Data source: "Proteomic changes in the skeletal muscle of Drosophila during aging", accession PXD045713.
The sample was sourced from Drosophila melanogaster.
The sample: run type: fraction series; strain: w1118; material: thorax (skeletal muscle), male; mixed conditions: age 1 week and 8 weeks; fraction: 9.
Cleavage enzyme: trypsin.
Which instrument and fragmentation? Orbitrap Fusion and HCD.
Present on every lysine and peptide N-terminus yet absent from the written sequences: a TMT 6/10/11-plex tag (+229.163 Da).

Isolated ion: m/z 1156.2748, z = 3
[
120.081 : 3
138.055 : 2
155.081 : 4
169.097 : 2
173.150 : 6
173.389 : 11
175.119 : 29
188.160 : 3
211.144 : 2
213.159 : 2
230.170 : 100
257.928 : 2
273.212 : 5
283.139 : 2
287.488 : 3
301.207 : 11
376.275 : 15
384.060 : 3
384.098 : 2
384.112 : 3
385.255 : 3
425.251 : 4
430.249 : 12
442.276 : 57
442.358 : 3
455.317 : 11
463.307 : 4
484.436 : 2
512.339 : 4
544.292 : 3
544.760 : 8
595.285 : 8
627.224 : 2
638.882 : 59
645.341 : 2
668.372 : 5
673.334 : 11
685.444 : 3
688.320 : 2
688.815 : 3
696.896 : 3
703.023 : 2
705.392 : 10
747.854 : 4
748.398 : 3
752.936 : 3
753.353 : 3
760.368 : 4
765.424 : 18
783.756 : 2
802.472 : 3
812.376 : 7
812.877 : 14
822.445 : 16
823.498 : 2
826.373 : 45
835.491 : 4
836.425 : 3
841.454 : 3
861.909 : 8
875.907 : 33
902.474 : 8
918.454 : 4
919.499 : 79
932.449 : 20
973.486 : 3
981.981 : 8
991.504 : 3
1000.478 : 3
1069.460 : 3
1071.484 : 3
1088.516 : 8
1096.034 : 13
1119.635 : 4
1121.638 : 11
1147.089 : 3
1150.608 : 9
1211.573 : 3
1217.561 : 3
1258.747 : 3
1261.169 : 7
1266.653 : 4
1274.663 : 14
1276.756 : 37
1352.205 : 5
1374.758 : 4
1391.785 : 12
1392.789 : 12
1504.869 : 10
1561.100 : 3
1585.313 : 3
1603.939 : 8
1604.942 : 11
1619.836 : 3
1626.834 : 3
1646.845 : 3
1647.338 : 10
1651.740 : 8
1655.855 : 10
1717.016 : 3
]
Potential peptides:
* AENESGRDEASFEVIVLDKPGPPEGPLR (confidence 99%)
Mods: only the fixed ones | Elemental formula: C146[13C]8H246N38[15N]2O50 | Explained intensity: 78% | Cleavages seen: 22 of 27 | Protein match: Bent, isoform F (bt, D1YSG0) | Residues: 4166-4193 | Species: Drosophila melanogaster | Order taken from the database: G6-R7, A10-S11, F12-E13, P23-E24, P26-L27
Marked peaks:
175.119 → y(1)
385.255 → y(3)
442.276 → y(4)
668.372 → y(6)
765.424 → y(7)
822.445 → y(8)
919.499 → y(9)
1276.756 → y(10)
638.882 → y(10)++
1391.785 → y(11)
1504.869 → y(12)
752.936 → y(12)++
1603.939 → y(13)
802.472 → y(13)++
1717.016 → y(14)
301.207 → b(1)
430.249 → b(2)
544.292 → b(3)
673.334 → b(4)
760.368 → b(5)
973.486 → b(7)
1088.516 → b(8)
544.760 → b(8)++
1217.561 → b(9)
688.320 → b(11)++
1651.740 → b(13)
826.373 → b(13)++
875.907 → b(14)++
932.449 → b(15)++
981.981 → b(16)++
1096.034 → b(18)++
1274.663 → b(19)++
1646.845 → b(27)++
425.251 → y(4)-NH3
748.398 → y(7)-NH3
902.474 → y(9)-NH3
1258.747 → y(10)-H2O
1374.758 → y(11)-NH3
1071.484 → b(8)-NH3
273.212 → a(1)
645.341 → a(4)
1150.608 → precursor-NH3+++
155.081 → internal PG
211.144 → internal PL
213.159 → internal VI
455.317 → internal KP
512.339 → internal KPG
685.444 → internal VLDK
120.081 → imm F
230.170 → whole tag
1392.789 → y(11) 13C
1604.942 → y(13) 13C
1647.338 → b(27)++ 13C